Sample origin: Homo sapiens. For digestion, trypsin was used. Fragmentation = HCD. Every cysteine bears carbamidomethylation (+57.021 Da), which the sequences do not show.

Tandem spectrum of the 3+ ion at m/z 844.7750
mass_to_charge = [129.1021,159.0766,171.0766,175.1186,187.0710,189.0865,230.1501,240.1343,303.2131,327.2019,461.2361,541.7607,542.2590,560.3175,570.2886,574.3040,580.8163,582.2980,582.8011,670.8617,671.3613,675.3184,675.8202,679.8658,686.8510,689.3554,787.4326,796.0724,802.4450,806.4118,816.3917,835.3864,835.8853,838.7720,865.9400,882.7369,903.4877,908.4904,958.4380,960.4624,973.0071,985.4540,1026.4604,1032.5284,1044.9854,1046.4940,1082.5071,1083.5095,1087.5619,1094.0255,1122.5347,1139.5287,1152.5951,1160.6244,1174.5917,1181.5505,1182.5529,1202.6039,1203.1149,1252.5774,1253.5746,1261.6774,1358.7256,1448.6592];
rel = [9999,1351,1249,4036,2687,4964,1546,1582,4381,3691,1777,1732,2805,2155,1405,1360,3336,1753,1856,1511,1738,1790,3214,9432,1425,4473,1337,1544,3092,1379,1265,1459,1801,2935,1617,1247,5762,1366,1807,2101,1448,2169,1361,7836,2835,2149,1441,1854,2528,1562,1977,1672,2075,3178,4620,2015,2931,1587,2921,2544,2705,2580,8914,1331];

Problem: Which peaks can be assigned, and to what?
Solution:
175.1186: y1
303.2131: y2
560.3175: y4
689.3554: y5
802.4450: y6
903.4877: y7
1032.5284: y8
1160.6244: y9
580.8163: y9^2+
1261.6774: y10
1358.7256: y11
679.8658: y11^2+
908.4904: y15^2+
973.0071: y16^2+
1087.5619: y18^2+
1202.6039: y20^2+
230.1501: b2
960.4624: b8
1174.5917: b10
686.8510: b12^2+
865.9400: b15^2+
670.8617: y11-H2O^2+
570.2886: b5-H2O
806.4118: b14-H2O^2+
838.7720: parent-H2O^3+
327.2019: internal-PTK
671.3613: y11-H2O^2+ isotope
1203.1149: y20^2+ isotope

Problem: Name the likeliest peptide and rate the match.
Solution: KTETQEKN(+0.98)TLPTKETIEQEKR
Estimated probability: 0.99